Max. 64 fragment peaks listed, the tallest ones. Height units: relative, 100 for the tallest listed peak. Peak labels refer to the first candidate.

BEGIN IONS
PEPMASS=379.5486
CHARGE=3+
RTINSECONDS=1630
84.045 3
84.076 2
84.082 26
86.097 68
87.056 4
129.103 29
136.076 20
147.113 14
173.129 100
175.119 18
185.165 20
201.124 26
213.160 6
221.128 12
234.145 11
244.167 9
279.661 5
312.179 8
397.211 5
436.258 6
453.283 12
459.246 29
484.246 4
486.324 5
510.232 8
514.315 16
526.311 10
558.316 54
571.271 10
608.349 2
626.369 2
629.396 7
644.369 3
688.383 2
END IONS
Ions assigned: [(147.11, "y1"), (234.15, "y2"), (397.21, "y3"), (484.25, "y4"), (571.27, "y5"), (453.28, "b4"), (129.10, "y1-H2O"), (436.26, "b4-NH3"), (87.06, "a1"), (84.08, "immonium K-NH3"), (86.10, "immonium L/I"), (136.08, "immonium Y")]
Proposed peptide: NKPLLSSYSK
Conf.: 99%
Other candidates: nothing close
Formula: C51H85N13O16; Theoretical neutral mass: 1135.6237 Da; Precursor error: +0.2 ppm; Explained intensity: 38%; Bond coverage: 6 of 9; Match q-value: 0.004; Taxon: Plasmodium falciparum

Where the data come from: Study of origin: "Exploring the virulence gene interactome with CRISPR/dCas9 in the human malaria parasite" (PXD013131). Organism: Plasmodium falciparum 3D7. Experimental condition: strain: 3D7. Protein digestion was performed with trypsin. Peptides were fragmented with HCD and the spectra were recorded on Q Exactive HF-X.